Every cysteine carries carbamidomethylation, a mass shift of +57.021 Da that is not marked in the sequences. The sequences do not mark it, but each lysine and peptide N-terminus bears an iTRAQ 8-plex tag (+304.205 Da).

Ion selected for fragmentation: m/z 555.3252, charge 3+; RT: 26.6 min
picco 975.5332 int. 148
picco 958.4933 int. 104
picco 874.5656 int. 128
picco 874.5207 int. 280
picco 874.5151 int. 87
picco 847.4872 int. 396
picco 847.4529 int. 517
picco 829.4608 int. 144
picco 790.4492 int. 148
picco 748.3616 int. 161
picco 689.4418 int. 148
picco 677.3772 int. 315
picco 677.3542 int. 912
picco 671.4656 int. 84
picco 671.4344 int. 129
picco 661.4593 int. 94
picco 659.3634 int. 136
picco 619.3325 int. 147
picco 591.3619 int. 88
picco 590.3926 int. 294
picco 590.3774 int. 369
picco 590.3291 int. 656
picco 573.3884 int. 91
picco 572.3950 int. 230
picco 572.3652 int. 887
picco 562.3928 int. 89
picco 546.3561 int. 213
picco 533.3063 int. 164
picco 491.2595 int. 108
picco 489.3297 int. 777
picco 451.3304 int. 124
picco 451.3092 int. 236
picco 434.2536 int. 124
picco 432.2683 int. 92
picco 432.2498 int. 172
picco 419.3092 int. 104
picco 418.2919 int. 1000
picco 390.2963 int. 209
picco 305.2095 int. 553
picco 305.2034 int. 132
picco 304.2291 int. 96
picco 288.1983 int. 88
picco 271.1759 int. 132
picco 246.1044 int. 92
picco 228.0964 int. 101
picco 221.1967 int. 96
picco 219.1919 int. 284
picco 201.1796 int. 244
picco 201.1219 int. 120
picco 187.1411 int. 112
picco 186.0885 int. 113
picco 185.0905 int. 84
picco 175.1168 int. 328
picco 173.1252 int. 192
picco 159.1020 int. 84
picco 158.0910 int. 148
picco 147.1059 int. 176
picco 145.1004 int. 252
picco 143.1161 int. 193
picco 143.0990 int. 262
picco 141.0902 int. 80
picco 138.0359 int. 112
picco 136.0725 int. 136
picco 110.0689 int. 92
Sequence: IATVQGLSGTGSLR
ID confidence: very high, 99%
Chemical formula: C64[13C]7H126N21[15N]O23
Taxon: Arachis hypogaea
Order not fixed by the main ion series: G11-S12
Assignments: y1-NH3 at 158.0910, internal TV-CO at 173.1252, y1 at 175.1168, internal TV at 201.1219, internal SGT-H2O at 228.0964, internal SGT at 246.1044, y2-NH3 at 271.1759, y2 at 288.1983, tag ion at 305.2095, a1 at 390.2963, b1 at 418.2919, y4 at 432.2498, b2 at 489.3297, y5 at 533.3063, a3 at 562.3928, b3-H2O at 572.3652, y6 at 590.3291, b3 at 590.3774, b4-H2O at 671.4344, y7 at 677.3542, b4 at 689.4418, y8 at 790.4492, y9-H2O at 829.4608, y9 at 847.4529, b6 at 874.5207, y10-NH3 at 958.4933, y10 at 975.5332

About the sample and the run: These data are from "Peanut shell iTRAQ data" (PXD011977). Sample source (organism): Arachis hypogaea. Recorded for this sample: run type: fraction series; material: shell; extract: high-pH reversed-phase peptide fraction; itraq channels: mixed treatment conditions. Proteins were cut into peptides with trypsin. The mass spectrometer used for acquisition was TripleTOF 5600.